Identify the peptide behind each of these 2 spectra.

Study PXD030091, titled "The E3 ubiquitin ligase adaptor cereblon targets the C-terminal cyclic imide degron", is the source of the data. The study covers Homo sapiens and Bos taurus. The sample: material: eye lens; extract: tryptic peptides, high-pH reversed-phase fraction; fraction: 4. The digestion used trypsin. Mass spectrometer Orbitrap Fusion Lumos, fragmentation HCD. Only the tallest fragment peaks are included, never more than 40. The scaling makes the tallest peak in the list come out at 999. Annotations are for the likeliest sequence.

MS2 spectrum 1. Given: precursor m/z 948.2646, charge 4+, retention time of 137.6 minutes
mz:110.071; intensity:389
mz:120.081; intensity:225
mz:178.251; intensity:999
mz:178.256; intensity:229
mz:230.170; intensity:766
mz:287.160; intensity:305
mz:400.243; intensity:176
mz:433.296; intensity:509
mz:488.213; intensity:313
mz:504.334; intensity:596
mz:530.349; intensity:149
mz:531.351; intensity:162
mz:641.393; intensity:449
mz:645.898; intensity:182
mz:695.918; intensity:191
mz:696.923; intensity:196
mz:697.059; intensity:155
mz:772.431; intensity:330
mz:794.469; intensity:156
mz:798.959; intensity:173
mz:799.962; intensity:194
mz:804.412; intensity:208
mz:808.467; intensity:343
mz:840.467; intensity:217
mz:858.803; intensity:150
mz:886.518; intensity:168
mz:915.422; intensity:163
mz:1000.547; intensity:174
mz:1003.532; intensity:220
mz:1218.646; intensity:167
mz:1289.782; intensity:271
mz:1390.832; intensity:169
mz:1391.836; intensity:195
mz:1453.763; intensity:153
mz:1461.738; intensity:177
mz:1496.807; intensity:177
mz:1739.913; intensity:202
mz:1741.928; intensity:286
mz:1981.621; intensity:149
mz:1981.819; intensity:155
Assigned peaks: 110.071 immonium H, 120.081 immonium F, 230.170 whole tag, 433.296 y2, 488.213 int(PFDQ), 504.334 y3, 641.393 y4, 695.918 b8^2, 772.431 y5, 798.959 b10-18^2, 1000.547 y7, 1218.646 y9, 1289.782 b7, 1390.832 b8, 1391.836 b8 13C, 1461.738 y11
Peptide: [+229.1629]-IK[+229.1629]VDEFVTHSLPFDQINEAFDLMHAGK[+229.1629] as its M+1 isotope
Certainty: 90%

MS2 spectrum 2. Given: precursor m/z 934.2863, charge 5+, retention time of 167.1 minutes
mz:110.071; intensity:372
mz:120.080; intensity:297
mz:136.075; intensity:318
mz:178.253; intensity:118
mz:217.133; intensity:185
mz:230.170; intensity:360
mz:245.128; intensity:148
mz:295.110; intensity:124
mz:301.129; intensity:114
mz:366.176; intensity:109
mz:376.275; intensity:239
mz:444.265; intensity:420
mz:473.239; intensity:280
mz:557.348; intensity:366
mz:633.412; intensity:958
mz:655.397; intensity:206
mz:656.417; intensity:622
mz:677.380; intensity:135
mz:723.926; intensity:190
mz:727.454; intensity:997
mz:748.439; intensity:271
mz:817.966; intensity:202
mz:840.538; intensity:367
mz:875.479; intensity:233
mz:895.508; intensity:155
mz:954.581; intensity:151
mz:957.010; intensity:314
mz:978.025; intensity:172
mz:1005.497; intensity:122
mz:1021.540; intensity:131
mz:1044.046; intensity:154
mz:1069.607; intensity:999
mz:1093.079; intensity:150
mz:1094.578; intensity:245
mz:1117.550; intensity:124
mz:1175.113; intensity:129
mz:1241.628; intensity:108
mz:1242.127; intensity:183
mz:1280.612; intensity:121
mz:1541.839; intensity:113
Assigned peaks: 110.071 immonium H, 120.080 immonium F, 136.075 immonium Y, 217.133 int(PF-28), 230.170 whole tag, 245.128 int(PF), 295.110 int(YM), 301.129 int(HY), 366.176 int(DLH), 376.275 y1, 444.265 b2, 473.239 int(DPFI), 557.348 b3, 633.412 y4, 655.397 y8^2, 656.417 b4, 677.380 int(GK[+229.1629]FN[+0.9840]), 723.926 y9^2, 727.454 b5, 748.439 y5, 817.966 y11^2, 840.538 b6, 875.479 y12^2, 895.508 y6, 954.581 b7, 957.010 y13^2, 978.025 b15^2, 1069.607 b8, 1093.079 b17^2, 1094.578 y15^2, 1241.628 y17^2, 1242.127 y17^2 13C, 1541.839 b12
Peptide: [+229.1629]-VDIVAINDPFIDLHYMVYMFQYDSTHGK[+229.1629]FN[+0.9840]GTVK[+229.1629] as its M+1 isotope
Certainty: 90%